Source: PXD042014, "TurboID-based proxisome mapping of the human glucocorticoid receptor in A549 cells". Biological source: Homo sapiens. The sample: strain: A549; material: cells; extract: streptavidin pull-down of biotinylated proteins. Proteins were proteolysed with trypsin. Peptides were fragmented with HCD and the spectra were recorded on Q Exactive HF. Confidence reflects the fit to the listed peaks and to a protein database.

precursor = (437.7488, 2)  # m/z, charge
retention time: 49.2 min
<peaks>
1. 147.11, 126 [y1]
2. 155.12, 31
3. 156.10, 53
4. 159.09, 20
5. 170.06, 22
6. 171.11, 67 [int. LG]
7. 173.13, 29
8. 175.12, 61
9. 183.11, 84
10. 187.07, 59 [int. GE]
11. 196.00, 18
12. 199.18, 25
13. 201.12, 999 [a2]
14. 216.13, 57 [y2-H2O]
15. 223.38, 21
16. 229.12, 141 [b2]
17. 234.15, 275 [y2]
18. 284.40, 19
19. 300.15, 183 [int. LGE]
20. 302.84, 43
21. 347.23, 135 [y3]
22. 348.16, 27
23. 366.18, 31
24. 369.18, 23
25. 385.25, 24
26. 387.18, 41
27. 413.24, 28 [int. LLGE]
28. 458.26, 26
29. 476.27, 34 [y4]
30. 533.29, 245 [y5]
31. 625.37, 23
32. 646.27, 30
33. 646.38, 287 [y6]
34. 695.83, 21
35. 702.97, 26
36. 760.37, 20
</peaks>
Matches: {"DLLGELSK": "99%"}
Modifications: none | Explained intensity: 79% | Bond coverage: 6 of 7 | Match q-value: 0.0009